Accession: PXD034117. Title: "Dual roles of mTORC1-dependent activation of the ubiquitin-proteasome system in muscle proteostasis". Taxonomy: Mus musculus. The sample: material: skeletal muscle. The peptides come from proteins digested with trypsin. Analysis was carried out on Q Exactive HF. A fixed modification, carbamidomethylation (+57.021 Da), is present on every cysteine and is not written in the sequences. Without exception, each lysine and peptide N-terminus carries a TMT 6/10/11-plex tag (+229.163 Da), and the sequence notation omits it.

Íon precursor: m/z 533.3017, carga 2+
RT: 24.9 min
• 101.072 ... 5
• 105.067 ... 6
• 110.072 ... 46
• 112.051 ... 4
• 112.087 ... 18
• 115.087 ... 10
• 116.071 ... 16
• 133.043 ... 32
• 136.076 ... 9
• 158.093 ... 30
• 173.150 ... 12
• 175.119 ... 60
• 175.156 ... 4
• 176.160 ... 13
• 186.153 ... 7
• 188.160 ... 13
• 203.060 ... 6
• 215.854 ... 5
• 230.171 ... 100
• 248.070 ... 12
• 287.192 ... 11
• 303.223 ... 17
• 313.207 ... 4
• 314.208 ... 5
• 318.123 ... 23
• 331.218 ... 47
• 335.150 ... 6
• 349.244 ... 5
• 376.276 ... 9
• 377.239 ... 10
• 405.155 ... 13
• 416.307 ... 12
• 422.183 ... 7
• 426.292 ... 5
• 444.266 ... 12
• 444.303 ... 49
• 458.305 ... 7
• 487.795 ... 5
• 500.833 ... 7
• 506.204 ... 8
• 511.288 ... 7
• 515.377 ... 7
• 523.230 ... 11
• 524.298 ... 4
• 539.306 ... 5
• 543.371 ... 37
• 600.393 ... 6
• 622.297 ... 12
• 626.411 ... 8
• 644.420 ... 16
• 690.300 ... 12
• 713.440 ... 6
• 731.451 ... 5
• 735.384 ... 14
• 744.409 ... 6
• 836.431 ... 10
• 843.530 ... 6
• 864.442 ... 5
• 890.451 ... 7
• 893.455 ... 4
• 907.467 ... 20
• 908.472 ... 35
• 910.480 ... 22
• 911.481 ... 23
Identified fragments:
175.119 y1
335.150 y2
422.183 y3
523.230 y4
622.297 y5
735.384 y6
331.218 b1
444.303 b2
543.371 b3
644.420 b4
731.451 b5
158.093 y1-NH3
318.123 y2-NH3
405.155 y3-NH3
506.204 y4-NH3
426.292 b2-H2O
626.411 b4-H2O
713.440 b5-H2O
303.223 a1
416.307 a2
515.377 a3
524.298 prec-H2O 2+
248.070 internal SC
314.208 internal LVT
112.087 Imm-R-NH3
133.043 Imm-C(cam)
230.171 intact tag
First choice: TLVTSCR, probability 99%
PTMs: only the fixed ones | Formula: C41[13C]4H81N12[15N]O14S | Mass error: +3.5 ppm | Explained intensity: 59% | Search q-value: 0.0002 | Protein match: Phosphatidylinositol 3,4,5-trisphosphate 5-phosphatase 2 (Inppl1, Q6P549)